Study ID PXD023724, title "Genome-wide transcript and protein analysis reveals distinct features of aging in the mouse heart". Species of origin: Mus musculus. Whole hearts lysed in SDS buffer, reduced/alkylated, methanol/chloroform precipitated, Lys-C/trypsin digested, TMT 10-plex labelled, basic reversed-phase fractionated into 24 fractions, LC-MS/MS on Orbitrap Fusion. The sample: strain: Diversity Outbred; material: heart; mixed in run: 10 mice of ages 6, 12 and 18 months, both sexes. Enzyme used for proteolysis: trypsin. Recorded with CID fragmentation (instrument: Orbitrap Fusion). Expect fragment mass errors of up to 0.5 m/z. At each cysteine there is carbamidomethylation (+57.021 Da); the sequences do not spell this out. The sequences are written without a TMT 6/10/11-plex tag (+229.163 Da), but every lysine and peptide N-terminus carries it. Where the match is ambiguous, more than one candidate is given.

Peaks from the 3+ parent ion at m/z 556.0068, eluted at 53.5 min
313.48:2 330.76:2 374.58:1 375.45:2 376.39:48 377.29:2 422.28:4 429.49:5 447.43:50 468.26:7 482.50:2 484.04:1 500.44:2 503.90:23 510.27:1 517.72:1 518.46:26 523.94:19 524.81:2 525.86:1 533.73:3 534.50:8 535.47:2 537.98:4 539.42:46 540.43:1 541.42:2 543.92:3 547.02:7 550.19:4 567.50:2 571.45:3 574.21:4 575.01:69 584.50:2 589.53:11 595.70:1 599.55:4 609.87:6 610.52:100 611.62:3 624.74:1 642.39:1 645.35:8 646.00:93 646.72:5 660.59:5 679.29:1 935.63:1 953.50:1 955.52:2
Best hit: VAGAAPPAAAAAAAK [99%]
Theoretical neutral mass: 1664.9979 Da
Mass error: +0.4 ppm
Explained intensity: 81%
Bond coverage: 7 of 14
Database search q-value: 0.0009
Measured neutral mass: 1664.999 Da
Peak labels: 376.39 y1, 377.29 y1+i, 447.43 y2, 503.90 b10(2+), 518.46 y3, 534.50 y10(2+), 539.42 b11(2+), 550.19 parent-18(3+), 575.01 b12(2+), 589.53 y4, 599.55 b5, 610.52 b13(2+), 646.00 b14(2+), 660.59 y5, 935.63 b9